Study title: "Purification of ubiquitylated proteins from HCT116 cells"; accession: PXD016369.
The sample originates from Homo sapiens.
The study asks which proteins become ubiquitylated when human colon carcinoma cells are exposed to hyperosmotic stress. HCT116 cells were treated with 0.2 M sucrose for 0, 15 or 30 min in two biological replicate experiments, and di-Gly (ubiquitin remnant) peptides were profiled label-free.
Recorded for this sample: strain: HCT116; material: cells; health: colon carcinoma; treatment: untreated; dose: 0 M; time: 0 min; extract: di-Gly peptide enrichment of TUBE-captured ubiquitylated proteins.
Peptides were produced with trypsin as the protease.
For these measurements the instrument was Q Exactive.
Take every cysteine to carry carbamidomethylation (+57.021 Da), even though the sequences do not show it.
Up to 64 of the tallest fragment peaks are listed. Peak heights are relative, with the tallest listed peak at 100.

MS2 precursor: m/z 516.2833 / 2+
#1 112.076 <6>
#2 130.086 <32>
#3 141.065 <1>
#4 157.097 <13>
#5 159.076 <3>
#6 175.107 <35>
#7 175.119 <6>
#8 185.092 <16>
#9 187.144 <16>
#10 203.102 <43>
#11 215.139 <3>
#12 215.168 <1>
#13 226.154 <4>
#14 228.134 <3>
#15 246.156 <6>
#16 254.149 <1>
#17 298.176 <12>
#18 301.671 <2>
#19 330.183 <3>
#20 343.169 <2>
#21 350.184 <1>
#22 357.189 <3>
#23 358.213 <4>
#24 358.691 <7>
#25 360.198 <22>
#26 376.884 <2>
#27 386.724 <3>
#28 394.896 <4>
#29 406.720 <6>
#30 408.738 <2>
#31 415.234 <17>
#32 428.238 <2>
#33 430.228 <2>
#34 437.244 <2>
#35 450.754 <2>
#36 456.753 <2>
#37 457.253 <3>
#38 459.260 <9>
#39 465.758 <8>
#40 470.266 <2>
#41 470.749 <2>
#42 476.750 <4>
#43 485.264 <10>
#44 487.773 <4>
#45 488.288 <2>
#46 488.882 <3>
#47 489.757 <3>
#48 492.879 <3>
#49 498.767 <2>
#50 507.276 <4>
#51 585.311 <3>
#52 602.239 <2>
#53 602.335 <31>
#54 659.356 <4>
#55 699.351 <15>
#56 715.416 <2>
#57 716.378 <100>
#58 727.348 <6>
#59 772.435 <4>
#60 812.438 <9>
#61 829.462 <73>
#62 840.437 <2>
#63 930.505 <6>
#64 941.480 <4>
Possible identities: {"TTINK[GG]NAR": "near certain"}
Calculated mass: 1030.5520 Da; Precursor mass error: +0.1 ppm; Explained intensity: 74%; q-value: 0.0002; Precursor neutral mass: 1030.552 Da; Order taken from the database: none
Interpreted peaks: a2 at 175.11, y1 at 175.12, b2-H2O at 185.09, internal TI-CO at 187.14, b2 at 203.10, internal TI at 215.14, internal IN at 228.13, y2 at 246.16, b3-H2O at 298.18, y4(2+) at 301.67, y3-NH3 at 343.17, internal NK[GG] at 357.19, y5(2+) at 358.69, y3 at 360.20, y6-NH3(2+) at 406.72, y6(2+) at 415.23, b4 at 430.23, y7-H2O(2+) at 456.75, y7(2+) at 465.76, parent-H2O(2+) at 507.28, y4-NH3 at 585.31, y4 at 602.34, y5-NH3 at 699.35, y5 at 716.38, y6-NH3 at 812.44, y6 at 829.46, y7 at 930.51